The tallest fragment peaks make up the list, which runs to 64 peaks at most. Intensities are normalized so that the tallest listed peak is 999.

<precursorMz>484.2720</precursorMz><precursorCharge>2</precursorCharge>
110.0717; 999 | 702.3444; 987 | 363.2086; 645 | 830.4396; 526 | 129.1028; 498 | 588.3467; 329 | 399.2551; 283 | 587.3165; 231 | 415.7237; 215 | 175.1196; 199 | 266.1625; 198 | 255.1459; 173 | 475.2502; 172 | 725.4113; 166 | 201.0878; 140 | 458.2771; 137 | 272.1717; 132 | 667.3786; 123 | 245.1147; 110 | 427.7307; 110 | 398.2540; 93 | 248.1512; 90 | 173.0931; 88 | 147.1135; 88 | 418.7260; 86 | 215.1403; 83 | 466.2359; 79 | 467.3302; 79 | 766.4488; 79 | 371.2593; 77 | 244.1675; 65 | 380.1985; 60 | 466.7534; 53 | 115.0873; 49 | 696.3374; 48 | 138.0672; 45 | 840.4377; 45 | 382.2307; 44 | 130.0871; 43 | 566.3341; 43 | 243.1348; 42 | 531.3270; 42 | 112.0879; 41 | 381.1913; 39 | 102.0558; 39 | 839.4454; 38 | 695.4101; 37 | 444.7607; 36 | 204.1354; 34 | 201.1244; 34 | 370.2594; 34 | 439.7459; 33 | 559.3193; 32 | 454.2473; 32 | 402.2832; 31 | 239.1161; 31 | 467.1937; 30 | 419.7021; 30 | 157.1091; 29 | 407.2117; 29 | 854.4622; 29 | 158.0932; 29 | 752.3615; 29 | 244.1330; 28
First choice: LEHGEKVR (very strong, 99%)
Elemental formula: C41H70N14O13
Calculated mass: 966.5247 Da
Intensity explained: 37%
Protein match: 3-deoxy-D-manno-octulosonate cytidylyltransferase (DVU_0341, Q72F73)
Measured neutral mass: 966.529 Da
Specificity: one end was not made by the enzyme
Order not shown by the fragments: K6-V7
Ion assignments: 110.0717: imm. H | 363.2086: y6^2+ | 588.3467: y5 | 175.1196: y1 | 266.1625: y4^2+ | 725.4113: y6 | 427.7307: y7^2+ | 418.7260: y7-H2O^2+ | 215.1403: a2 | 380.1985: b3 | 243.1348: b2 | 531.3270: y4 | 112.0879: imm. R-NH3 | 102.0558: imm. E | 402.2832: y3 | 157.1091: y1-H2O | 854.4622: y7 | 158.0932: y1-NH3

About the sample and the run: The study's record names Nitratidesulfovibrio vulgaris str. Hildenborough and Methanococcus maripaludis S2. Sample conditions: material: whole cells; medium: CCMA medium, anaerobic, 37 °C; time: stationary phase. Digestion was done with trypsin. How were the spectra acquired? On Orbitrap Exploris 480, using HCD.